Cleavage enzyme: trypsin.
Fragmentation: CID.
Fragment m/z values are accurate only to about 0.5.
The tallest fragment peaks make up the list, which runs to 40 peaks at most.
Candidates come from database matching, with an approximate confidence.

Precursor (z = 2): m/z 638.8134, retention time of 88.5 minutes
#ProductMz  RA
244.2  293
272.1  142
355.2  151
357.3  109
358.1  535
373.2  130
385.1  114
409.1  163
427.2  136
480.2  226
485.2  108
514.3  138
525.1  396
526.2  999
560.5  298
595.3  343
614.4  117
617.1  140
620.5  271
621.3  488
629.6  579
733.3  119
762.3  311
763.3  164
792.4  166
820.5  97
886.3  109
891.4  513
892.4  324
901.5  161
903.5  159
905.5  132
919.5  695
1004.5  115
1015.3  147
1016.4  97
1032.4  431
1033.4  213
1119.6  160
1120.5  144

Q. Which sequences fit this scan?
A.
1. GQGEIFTSVPNQ (99%)

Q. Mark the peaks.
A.
- 526.2: y5-H2O
- 919.5: b9
- 629.6: precursor-H2O++
- 358.1: y3
- 792.4: y7
- 901.5: b9-H2O
- 355.2: b4-NH3
- 905.5: y8
- 733.3: b7
- 614.4: b6-H2O
- 485.2: b5
- 820.5: b8

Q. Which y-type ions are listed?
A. y3, y7 and y8.